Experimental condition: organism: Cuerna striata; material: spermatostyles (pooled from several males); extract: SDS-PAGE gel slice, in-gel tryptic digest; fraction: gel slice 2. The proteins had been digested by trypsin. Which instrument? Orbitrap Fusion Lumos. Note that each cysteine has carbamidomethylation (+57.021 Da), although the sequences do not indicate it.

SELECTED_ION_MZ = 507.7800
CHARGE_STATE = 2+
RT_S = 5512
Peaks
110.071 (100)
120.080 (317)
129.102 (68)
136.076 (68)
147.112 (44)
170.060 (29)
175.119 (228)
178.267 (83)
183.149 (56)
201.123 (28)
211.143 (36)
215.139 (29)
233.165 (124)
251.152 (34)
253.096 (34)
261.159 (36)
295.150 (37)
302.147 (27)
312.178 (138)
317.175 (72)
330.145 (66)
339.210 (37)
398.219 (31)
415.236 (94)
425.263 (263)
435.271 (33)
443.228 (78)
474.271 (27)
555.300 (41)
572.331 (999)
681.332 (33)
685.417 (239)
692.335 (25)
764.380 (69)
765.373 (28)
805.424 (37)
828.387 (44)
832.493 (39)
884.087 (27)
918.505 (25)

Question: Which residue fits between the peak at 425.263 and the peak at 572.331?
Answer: The observed gap, 147.068, agrees with the residue mass of phenylalanine (F), 147.068.

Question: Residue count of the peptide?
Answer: 8 residues.

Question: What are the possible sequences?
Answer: (-17.03)-QAFIFLHR (99%)

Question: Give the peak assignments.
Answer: 110.071 = Imm-H | 120.080 = Imm-F | 175.119 = y1 | 233.165 = int. FI-CO | 251.152 = int. LH | 261.159 = int. FI | 295.150 = y2-NH3 | 302.147 = a3 | 312.178 = y2 | 330.145 = b3 | 398.219 = int. FLH | 415.236 = a4 | 425.263 = y3 | 443.228 = b4 | 555.300 = y4-NH3 | 572.331 = y4 | 685.417 = y5 | 832.493 = y6